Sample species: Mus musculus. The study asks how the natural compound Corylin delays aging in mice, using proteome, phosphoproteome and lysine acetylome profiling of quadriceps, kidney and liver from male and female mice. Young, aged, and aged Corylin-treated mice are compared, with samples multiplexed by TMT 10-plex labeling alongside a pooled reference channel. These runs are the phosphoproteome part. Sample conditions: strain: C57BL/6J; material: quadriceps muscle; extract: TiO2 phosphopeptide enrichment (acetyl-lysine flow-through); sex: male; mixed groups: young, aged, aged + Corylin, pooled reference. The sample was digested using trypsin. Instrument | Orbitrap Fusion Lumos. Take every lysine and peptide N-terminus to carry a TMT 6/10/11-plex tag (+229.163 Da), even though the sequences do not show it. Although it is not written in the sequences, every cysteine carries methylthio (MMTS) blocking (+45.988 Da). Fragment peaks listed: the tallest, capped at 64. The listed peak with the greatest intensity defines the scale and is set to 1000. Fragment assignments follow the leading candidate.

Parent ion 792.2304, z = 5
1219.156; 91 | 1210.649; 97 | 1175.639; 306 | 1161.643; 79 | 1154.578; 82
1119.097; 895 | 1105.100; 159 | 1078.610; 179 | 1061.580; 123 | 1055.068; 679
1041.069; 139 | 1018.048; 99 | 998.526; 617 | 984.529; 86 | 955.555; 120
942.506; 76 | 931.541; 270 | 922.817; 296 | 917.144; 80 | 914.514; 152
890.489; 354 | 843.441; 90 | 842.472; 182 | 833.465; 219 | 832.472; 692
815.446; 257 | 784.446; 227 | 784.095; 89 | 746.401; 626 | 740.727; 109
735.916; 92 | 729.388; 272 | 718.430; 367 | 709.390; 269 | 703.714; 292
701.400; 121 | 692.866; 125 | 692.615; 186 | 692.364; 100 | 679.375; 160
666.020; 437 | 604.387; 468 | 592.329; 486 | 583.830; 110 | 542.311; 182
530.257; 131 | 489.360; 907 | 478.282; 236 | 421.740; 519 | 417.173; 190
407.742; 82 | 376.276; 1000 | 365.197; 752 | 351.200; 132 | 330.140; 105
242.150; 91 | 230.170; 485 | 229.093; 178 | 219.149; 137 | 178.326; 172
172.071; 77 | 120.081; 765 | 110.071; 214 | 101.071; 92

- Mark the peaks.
  y1 +K (376.276), y2 +L (489.360), y3 +D (604.387), y4 +N (718.430), y5 +N (832.472), y6 +V (931.541), y7 +F (1078.610), b3 +SFQ (592.329), b4 +H (729.388), b4(2+) (365.197), b5 +L (842.472), b5(2+) (421.740), b6 +L (955.555), b6(2+) (478.282), b7(2+) +Q (542.311), b11(2+) (784.446), b13(2+) +PD (890.489), b15(2+) +SE (998.526), b15(3+) (666.020), b16(2+) +L (1055.068), b16(3+) (703.714), b17(2+) +Q (1119.097), b17(3+) (746.401), b18(2+) +L (1175.639), b18(3+) (784.095), b19(2+) +S (1219.156), b23(3+) (922.817), y4-NH3 (701.400), y5-NH3 (815.446), y6-NH3 (914.514), y7-NH3 (1061.580), b8-H2O(2+) (583.830), b19-NH3(2+) (1210.649), GN internal (172.071), NN internal (229.093), LQ internal (242.150), TGNG internal (330.140), imm(Q) (101.071), imm(H) (110.071), imm(F) (120.081), intact tag (230.170)

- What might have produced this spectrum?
  SFQHLLQTLNRPDSELQLSTGNGLFVNNDLK
How sure: confident, 99%